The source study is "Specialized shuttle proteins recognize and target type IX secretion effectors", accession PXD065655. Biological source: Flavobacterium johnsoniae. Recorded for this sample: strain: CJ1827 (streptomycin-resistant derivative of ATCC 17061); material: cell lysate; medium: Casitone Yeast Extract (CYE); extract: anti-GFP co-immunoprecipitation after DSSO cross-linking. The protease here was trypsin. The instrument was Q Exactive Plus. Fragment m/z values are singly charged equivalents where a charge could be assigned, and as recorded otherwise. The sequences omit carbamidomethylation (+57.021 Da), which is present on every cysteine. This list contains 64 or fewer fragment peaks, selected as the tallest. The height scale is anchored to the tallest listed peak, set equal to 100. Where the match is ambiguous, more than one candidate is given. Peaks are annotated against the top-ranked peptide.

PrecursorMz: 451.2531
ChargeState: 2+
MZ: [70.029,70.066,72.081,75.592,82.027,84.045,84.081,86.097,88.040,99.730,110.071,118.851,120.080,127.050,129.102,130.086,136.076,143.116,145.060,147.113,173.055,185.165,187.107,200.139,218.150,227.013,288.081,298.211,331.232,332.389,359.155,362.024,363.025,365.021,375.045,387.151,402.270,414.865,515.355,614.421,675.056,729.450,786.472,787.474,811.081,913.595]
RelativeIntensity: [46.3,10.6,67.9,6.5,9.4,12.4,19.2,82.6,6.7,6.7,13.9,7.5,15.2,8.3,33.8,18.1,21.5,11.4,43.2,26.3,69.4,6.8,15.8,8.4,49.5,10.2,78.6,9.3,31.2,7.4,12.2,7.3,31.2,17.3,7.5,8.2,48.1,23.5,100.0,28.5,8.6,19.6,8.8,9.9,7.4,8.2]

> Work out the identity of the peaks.
72.081 -> Imm-V | 84.081 -> Imm-K-NH3 | 86.097 -> Imm-L/I | 88.040 -> a1 | 129.102 -> y1-H2O | 130.086 -> y1-NH3 | 145.060 -> a2 | 147.113 -> y1 | 173.055 -> b2 | 200.139 -> y2-H2O | 218.150 -> y2 | 288.081 -> b3 | 298.211 -> internal-LAL | 331.232 -> y3 | 359.155 -> a4 | 387.151 -> b4 | 402.270 -> y4 | 515.355 -> y5 | 614.421 -> y6 | 729.450 -> y7 | 786.472 -> y8

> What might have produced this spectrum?
#1 N(+0.98)GDVLALAK (confidence 99%)

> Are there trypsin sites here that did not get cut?
Zero.

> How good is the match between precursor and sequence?
Using the theoretical m/z of 451.2531, one obtains an error of 0.0 ppm.

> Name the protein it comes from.
Uncharacterized protein (SAMN05444388_101456, A0A1M5GKI6), residues 375 to 383.